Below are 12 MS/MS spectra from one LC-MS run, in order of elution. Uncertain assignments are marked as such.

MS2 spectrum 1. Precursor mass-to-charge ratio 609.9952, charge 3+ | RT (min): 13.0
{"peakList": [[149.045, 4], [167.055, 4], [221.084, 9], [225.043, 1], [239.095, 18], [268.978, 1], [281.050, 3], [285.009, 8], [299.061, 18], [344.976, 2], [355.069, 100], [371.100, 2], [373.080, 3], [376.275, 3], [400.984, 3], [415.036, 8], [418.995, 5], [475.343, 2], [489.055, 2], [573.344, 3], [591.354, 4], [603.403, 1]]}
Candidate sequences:
* [+229.1629]-STTSSSAGESTQVK[+229.1629], 0.60
Annotated peaks:
- y1 +K[+229.1629], 376.28
- y2 +V, 475.34
- y3 +Q, 603.40

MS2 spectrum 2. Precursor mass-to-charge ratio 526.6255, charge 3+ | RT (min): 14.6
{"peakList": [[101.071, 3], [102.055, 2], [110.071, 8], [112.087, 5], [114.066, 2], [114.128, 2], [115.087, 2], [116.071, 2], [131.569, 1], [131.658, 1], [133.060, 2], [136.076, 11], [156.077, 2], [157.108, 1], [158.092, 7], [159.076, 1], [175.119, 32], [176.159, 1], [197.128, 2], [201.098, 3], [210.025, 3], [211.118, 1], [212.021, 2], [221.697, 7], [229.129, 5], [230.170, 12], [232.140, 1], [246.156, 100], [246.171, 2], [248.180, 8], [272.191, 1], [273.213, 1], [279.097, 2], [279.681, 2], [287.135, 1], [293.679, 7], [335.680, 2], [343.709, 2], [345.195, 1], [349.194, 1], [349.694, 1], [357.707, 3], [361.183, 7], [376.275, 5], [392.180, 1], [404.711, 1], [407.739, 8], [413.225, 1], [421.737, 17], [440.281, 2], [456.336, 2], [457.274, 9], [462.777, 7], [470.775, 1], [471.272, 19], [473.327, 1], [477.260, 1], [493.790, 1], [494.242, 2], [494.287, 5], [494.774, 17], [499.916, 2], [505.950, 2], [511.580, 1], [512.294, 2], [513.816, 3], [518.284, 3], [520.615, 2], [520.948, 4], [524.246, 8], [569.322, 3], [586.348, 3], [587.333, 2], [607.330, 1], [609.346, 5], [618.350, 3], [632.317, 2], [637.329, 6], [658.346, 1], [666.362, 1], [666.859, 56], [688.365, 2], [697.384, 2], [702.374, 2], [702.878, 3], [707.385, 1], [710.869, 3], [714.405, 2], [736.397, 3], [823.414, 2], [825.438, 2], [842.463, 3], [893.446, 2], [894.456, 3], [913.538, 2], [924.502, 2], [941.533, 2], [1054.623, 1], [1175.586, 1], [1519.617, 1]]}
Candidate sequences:
* [+229.1629]-RAEQQVLYN[+0.9840]AR, 0.99
Annotated peaks:
- y1 +R, 175.12
- y2 +A, 246.16
- y3 +N[+0.9840], 361.18
- y4 +Y, 524.25
- y5 +L, 637.33
- y6 +V, 736.40
- b3 +[+229.1629]-RAE, 586.35
- b3^2, 293.68
- b4 +Q, 714.41
- b4^2, 357.71
- b5 +Q, 842.46
- b5^2, 421.74
- b6 +V, 941.53
- b6^2, 471.27
- b7 +L, 1054.62
- b8^2 +Y, 609.35
- b9^2 +N[+0.9840], 666.86
- b10^2 +A, 702.37
- y1-H2O, 157.11
- y1-NH3, 158.09
- y2-NH3, 229.13
- b2-NH3, 440.28
- b3-NH3, 569.32
- b4-NH3, 697.38
- b4-NH3^2, 349.19
- b5-NH3, 825.44
- b5-NH3^2, 413.23
- b6-NH3, 924.50
- b9-NH3^2, 658.35
- a6, 913.54
- p-H2O^3, 520.62
- p-NH3^3, 520.95
- internal YN[+0.9840], 279.10
- internal LYN[+0.9840], 392.18
- Imm-Q, 101.07
- Imm-E, 102.06
- Imm-R-NH3, 112.09
- Imm-Y, 136.08
- intact tag, 230.17
- b10^2 13C, 702.88

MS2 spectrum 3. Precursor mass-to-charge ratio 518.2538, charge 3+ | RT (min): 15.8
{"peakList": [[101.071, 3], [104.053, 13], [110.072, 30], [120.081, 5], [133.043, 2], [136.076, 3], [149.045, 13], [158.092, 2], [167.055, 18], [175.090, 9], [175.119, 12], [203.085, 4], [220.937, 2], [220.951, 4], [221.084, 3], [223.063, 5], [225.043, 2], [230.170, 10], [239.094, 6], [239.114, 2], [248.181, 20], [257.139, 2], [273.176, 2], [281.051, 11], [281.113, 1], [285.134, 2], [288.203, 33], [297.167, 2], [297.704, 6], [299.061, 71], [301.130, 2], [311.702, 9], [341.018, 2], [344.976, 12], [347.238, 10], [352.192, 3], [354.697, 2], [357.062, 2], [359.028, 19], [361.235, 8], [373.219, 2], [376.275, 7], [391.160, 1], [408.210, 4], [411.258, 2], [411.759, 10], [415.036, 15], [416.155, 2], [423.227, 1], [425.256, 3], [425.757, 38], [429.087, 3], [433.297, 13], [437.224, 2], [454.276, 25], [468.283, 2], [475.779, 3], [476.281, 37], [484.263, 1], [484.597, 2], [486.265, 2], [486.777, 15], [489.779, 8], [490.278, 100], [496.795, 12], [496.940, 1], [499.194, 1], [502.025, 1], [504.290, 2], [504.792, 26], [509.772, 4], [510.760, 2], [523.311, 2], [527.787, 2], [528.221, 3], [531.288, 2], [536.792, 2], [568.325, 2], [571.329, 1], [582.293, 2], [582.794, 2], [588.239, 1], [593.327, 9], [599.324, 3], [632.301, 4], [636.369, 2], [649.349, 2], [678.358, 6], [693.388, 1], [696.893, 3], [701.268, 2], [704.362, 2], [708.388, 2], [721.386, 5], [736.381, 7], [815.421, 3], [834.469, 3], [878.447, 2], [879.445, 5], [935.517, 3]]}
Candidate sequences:
* MADYHTIQC[+57.0215]GK[+229.1629], 0.90
Annotated peaks:
- y1 +K[+229.1629], 376.28
- y2 +G, 433.30
- y3 +C[+57.0215], 593.33
- y3^2, 297.17
- y4 +Q, 721.39
- y5 +I, 834.47
- y6 +T, 935.52
- y7^2 +H, 536.79
- b2 +MA, 203.09
- y4-NH3, 704.36
- y7-H2O^2, 527.79
- b6-H2O, 701.27
- a2, 175.09
- Imm-Q, 101.07
- Imm-M, 104.05
- Imm-H, 110.07
- Imm-C(cam), 133.04
- Imm-Y, 136.08
- intact tag, 230.17

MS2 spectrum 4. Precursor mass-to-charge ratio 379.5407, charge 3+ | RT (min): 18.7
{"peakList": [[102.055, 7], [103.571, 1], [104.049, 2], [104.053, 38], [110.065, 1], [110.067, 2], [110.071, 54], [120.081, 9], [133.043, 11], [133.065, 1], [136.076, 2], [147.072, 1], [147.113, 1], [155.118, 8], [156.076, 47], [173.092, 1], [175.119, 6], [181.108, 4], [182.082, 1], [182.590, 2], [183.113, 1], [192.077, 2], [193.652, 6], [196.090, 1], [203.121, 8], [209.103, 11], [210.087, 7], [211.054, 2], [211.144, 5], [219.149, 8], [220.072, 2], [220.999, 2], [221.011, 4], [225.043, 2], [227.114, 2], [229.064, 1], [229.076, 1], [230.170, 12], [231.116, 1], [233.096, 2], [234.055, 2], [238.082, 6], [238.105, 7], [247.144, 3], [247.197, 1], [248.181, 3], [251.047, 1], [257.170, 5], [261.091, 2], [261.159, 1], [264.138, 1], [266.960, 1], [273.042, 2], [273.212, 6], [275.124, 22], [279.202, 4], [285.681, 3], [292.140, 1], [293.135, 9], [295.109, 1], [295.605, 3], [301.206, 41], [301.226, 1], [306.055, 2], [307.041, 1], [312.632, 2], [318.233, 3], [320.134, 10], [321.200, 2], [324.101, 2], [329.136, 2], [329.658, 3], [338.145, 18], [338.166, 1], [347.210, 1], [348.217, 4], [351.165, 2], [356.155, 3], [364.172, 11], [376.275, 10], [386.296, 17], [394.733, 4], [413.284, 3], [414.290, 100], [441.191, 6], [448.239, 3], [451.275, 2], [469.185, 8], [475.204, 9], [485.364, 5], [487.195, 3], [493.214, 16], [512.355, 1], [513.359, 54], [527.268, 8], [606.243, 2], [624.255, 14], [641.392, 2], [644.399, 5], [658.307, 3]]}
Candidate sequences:
* [+229.1629]-AIVMEAHH, 0.99
Annotated peaks:
- y1 +H, 156.08
- y2 +H, 293.14
- y2^2, 147.07
- y3 +A, 364.17
- y3^2, 182.59
- y4 +E, 493.21
- y5 +M, 624.26
- y5^2, 312.63
- b1 +[+229.1629]-A, 301.21
- b2 +I, 414.29
- b3 +V, 513.36
- b4 +M, 644.40
- y2-H2O, 275.12
- y4-H2O, 475.20
- y4-H2O^2, 238.11
- y5-H2O, 606.24
- a1, 273.21
- a2, 386.30
- a3, 485.36
- internal AH-CO, 181.11
- internal VM-CO, 203.12
- internal AH, 209.10
- internal VM, 231.12
- internal ME-CO, 233.10
- internal ME, 261.09
- internal EAH-H2O, 320.13
- internal EAH, 338.15
- internal MEAH, 469.19
- Imm-E, 102.06
- Imm-M, 104.05
- Imm-H, 110.07
- intact tag, 230.17

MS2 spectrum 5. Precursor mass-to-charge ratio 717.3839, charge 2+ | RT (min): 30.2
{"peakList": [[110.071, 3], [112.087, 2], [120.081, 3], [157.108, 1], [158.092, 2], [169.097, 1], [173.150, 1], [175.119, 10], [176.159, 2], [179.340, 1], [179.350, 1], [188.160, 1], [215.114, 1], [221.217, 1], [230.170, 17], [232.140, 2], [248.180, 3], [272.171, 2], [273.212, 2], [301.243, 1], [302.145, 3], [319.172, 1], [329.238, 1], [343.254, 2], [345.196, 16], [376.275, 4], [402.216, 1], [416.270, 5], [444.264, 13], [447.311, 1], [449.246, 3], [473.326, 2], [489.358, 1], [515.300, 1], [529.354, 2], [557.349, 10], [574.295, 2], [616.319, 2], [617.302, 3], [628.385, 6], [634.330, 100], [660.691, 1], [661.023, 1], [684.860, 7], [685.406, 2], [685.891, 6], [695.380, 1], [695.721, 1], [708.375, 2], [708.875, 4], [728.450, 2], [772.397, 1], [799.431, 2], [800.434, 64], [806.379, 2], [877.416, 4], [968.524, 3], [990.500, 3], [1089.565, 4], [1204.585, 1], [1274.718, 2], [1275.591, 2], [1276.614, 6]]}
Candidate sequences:
* [+229.1629]-N[+0.9840]VIAGDPAFSGR, 0.99
Annotated peaks:
- y1 +R, 175.12
- y2 +G, 232.14
- y3 +S, 319.17
- y6 +PAF, 634.33
- y8 +GD, 806.38
- y9 +A, 877.42
- y10 +I, 990.50
- y11 +V, 1089.57
- b1 +[+229.1629]-N[+0.9840], 345.20
- b2 +V, 444.26
- b3 +I, 557.35
- b4 +A, 628.39
- b5 +G, 685.41
- b6 +D, 800.43
- b8 +PA, 968.52
- y1-H2O, 157.11
- y1-NH3, 158.09
- y2-NH3, 215.11
- y3-NH3, 302.15
- y6-H2O, 616.32
- y6-NH3, 617.30
- a2, 416.27
- a3, 529.35
- p-H2O^2, 708.38
- p-NH3^2, 708.88
- internal PA, 169.10
- Imm-R-NH3, 112.09
- Imm-F, 120.08
- intact tag, 230.17

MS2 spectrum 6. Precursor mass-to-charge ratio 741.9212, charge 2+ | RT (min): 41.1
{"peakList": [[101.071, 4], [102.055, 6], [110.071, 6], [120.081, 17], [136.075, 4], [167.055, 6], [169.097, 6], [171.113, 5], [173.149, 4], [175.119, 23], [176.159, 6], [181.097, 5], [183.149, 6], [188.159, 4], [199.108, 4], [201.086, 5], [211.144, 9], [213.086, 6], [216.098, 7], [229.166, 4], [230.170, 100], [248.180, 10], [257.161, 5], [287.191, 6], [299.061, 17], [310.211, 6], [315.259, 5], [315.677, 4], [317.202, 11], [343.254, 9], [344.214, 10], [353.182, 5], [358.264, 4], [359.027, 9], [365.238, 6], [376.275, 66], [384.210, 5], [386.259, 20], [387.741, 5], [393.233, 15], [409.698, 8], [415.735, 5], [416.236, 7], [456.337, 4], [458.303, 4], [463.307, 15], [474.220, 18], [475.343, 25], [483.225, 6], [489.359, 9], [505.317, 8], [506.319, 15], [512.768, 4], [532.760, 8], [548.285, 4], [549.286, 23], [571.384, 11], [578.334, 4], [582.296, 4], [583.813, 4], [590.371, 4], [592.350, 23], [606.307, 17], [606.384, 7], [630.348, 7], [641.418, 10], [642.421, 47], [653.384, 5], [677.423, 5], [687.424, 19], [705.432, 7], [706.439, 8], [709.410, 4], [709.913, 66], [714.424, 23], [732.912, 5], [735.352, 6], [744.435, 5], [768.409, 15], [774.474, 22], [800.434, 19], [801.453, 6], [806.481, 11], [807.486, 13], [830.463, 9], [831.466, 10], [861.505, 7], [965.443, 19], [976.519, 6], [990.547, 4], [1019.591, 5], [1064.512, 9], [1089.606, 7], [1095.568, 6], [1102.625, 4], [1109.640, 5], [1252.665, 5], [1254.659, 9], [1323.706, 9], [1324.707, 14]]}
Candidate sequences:
* [+229.1629]-YLFDQQAIVR at M+1, 0.85
Annotated peaks:
- y1 +R, 175.12
- y4 +AIV, 458.30
- y6 +QQ, 714.42
- y8 +FD, 976.52
- y9 +L, 1089.61
- b1 +[+229.1629]-Y, 393.23
- b2 +L, 506.32
- b3 +F, 653.38
- b4 +D, 768.41
- b7 +QQA, 1095.57
- y2-NH3, 257.16
- a1, 365.24
- p-NH3^2, 732.91
- Imm-Q, 101.07
- Imm-F, 120.08
- Imm-Y, 136.08
- intact tag, 230.17

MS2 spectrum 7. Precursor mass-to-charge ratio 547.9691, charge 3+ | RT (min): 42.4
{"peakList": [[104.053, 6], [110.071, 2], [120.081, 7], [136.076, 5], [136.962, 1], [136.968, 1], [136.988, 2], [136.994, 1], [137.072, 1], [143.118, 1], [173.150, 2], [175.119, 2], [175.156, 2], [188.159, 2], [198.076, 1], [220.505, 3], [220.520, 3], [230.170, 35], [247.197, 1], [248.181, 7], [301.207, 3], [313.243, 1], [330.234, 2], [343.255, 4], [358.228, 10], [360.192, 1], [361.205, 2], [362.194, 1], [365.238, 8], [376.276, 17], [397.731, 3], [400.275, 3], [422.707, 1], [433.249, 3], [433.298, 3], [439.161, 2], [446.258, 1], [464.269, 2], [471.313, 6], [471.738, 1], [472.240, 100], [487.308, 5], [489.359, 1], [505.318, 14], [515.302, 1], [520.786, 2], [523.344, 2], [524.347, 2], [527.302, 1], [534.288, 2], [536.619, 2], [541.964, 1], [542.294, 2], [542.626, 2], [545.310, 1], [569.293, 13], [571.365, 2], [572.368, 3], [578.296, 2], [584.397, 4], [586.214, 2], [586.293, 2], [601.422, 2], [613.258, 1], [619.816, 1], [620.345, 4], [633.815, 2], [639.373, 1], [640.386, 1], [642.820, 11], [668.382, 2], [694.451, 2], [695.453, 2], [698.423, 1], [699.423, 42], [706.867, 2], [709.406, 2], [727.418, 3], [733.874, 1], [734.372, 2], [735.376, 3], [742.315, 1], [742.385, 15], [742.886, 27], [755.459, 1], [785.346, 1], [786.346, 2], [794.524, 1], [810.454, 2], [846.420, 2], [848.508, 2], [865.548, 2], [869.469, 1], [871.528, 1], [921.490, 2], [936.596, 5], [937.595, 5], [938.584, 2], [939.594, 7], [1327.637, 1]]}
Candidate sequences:
* [+229.1629]-QLIDVAMDEK[+229.1629] with a sodium ion in place of a proton (+21.982 Da); the site is not settled, 0.90
Annotated peaks:
- y1 +K[+229.1629], 376.28
- y2 +E, 505.32
- y5^2 +AMD[+21.9819], 422.71
- y6^2 +V, 472.24
- y8^2 +ID, 586.29
- b1 +[+229.1629]-Q, 358.23
- b2 +L, 471.31
- b3 +I, 584.40
- b4 +D, 699.42
- y2-H2O, 487.31
- a1, 330.23
- p-H2O^3, 541.96
- p-NH3^3, 542.29
- internal VAMD[+21.9819], 439.16
- Imm-M, 104.05
- intact tag, 230.17
- p-NH3^3 13C, 542.63

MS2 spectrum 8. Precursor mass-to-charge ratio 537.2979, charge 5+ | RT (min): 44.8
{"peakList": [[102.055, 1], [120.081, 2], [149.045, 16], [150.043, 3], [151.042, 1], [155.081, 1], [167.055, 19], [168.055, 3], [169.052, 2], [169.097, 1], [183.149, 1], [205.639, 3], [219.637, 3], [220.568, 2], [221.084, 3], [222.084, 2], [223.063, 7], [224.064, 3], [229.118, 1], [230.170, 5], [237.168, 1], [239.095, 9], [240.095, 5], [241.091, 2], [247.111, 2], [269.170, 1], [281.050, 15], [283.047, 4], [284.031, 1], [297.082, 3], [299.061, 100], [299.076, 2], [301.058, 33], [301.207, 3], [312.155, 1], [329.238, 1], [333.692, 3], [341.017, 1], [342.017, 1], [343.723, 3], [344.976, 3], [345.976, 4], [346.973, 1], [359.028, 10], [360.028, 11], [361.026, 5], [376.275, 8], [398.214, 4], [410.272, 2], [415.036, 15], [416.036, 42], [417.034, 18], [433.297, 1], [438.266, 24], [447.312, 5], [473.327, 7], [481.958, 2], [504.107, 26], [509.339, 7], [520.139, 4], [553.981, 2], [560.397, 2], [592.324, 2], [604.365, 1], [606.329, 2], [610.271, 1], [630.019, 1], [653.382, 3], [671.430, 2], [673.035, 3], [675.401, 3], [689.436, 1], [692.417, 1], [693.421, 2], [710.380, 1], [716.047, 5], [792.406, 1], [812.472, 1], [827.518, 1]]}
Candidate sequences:
* [+229.1629]-AHVEELDTDFIK[+229.1629]DELAK[+229.1629] plus a sodium ion in place of a proton (+21.982 Da), site not determined, 0.90
Annotated peaks:
- y1 +K[+229.1629], 376.28
- y2 +A, 447.31
- y3 +L, 560.40
- y4 +E, 689.44
- y10^3, 553.98
- y11^3 +D, 592.32
- y12^3 +L, 630.02
- y13^3 +E, 673.04
- y14^3 +E, 716.05
- b1 +[+229.1629]-A, 301.21
- b2 +H, 438.27
- b2^2, 219.64
- b3^2 +V, 269.17
- b4^2 +E, 333.69
- b5^2 +E, 398.21
- y4-H2O, 671.43
- a2, 410.27
- a3, 509.34
- Imm-E, 102.06
- Imm-F, 120.08
- intact tag, 230.17

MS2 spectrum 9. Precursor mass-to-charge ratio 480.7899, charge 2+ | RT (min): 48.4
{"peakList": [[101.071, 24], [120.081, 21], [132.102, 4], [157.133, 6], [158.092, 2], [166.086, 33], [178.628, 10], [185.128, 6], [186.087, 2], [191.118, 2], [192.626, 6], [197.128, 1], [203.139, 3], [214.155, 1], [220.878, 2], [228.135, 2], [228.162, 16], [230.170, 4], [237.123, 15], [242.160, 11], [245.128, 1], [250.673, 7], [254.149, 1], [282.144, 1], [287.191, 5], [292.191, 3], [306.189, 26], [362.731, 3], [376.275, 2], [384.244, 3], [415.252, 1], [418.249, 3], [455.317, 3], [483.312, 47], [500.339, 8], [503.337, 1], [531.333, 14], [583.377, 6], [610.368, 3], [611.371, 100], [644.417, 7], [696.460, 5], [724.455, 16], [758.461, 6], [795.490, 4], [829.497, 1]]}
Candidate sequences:
* [+229.1629]-GPVQLAF, 0.99
Annotated peaks:
- y1 +F, 166.09
- y2 +A, 237.12
- b1 +[+229.1629]-G, 287.19
- b2 +P, 384.24
- b3 +V, 483.31
- b4 +Q, 611.37
- b5 +L, 724.46
- b6 +A, 795.49
- a3, 455.32
- a4, 583.38
- a5, 696.46
- internal LA-CO, 157.13
- internal LA, 185.13
- internal PV, 197.13
- internal VQ, 228.14
- Imm-Q, 101.07
- Imm-F, 120.08
- intact tag, 230.17

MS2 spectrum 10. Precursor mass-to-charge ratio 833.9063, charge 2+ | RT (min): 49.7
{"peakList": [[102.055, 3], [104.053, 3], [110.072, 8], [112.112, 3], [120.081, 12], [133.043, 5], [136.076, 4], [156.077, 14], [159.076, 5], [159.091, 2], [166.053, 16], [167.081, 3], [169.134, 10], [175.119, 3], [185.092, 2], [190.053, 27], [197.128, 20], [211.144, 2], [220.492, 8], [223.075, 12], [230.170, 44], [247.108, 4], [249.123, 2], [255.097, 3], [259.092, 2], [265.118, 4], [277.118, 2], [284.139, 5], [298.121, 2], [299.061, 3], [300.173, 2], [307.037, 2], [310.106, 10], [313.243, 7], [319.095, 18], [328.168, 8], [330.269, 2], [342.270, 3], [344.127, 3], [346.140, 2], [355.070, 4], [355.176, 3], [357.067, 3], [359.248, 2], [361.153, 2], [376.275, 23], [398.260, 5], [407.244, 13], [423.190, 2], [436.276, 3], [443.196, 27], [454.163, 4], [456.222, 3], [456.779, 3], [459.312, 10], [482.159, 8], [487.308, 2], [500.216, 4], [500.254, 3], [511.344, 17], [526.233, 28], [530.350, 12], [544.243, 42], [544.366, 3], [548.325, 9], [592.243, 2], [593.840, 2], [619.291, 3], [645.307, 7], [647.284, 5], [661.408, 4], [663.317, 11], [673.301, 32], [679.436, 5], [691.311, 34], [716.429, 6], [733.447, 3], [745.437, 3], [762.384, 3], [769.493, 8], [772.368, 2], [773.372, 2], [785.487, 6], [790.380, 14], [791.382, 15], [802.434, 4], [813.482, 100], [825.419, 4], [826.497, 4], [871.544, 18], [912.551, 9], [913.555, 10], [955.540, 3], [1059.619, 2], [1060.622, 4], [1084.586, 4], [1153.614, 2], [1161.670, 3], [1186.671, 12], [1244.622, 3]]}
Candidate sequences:
* [+229.1629]-PALPAFEEC[+57.0215]LSGM[+15.9949], 0.90
Annotated peaks:
- y1 +M[+15.9949], 166.05
- y2 +G, 223.08
- y3 +S, 310.11
- y4 +L, 423.19
- b2 +[+229.1629]-PA, 398.26
- b3 +L, 511.34
- b5 +PA, 679.44
- b6 +F, 826.50
- b7 +E, 955.54
- b8 +E, 1084.59
- b9 +C[+57.0215], 1244.62
- y2-CH4SO, 159.08
- Imm-E, 102.06
- Imm-M, 104.05
- Imm-F, 120.08
- Imm-C(cam), 133.04
- intact tag, 230.17

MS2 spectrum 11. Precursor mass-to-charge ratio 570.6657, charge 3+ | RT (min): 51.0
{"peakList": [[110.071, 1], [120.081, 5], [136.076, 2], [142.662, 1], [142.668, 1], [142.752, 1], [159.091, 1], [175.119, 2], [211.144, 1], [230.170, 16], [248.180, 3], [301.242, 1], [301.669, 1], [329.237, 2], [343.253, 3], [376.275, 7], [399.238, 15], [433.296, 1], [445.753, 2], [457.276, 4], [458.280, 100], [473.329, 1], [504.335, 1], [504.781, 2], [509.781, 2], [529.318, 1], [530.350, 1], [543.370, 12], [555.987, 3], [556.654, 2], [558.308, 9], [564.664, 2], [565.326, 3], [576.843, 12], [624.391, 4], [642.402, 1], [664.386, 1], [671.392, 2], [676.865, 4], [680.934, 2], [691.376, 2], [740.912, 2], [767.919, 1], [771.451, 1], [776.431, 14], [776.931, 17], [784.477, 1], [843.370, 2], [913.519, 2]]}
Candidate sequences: not identified

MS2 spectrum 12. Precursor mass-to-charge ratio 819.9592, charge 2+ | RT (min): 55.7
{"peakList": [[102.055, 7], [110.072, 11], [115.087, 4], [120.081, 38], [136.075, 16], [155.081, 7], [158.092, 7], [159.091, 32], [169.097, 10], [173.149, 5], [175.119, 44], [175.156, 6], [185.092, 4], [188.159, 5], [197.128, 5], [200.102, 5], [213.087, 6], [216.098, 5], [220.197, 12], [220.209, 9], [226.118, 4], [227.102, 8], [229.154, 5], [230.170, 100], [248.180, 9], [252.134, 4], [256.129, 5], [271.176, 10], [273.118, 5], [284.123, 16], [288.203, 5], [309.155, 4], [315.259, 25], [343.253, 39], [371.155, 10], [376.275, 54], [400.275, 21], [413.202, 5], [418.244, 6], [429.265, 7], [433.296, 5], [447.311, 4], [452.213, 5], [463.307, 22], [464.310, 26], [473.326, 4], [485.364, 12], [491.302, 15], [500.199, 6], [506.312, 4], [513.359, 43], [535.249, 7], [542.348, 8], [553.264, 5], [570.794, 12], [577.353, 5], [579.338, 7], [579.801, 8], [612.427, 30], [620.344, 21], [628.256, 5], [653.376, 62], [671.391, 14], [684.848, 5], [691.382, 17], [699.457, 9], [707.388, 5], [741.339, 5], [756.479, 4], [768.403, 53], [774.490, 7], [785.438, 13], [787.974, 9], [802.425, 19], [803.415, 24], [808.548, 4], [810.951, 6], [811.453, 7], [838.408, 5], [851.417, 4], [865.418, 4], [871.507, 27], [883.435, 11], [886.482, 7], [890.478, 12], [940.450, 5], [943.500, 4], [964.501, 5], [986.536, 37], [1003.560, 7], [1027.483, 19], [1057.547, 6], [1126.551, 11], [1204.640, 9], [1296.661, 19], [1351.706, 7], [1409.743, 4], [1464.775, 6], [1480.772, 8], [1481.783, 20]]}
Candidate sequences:
* [+229.1629]-LGLVSGN[+0.9840]DFAFLR, 0.99
Annotated peaks:
- y1 +R, 175.12
- y2 +L, 288.20
- y4 +AF, 506.31
- y5 +F, 653.38
- y6 +D, 768.40
- y7 +N[+0.9840], 883.44
- y8 +G, 940.45
- y9 +S, 1027.48
- y10 +V, 1126.55
- y12 +GL, 1296.66
- b1 +[+229.1629]-L, 343.25
- b2 +G, 400.28
- b3 +L, 513.36
- b4 +V, 612.43
- b5 +S, 699.46
- b6 +G, 756.48
- b7 +N[+0.9840], 871.51
- b8 +D, 986.54
- b10 +FA, 1204.64
- b11 +F, 1351.71
- y1-NH3, 158.09
- y2-NH3, 271.18
- y3-NH3, 418.24
- y7-H2O, 865.42
- a1, 315.26
- a3, 485.36
- p-H2O^2, 810.95
- Imm-F, 120.08
- intact tag, 230.17
- p-H2O^2 13C, 811.45

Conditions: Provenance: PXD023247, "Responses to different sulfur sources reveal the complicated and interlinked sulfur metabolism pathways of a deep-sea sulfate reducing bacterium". The biological source of the sample is Oceanidesulfovibrio marinus. Recorded for this sample: run type: fraction series; strain: CS1; material: cells. The proteins underwent trypsin digestion. Which instrument and fragmentation? Q Exactive Plus and HCD.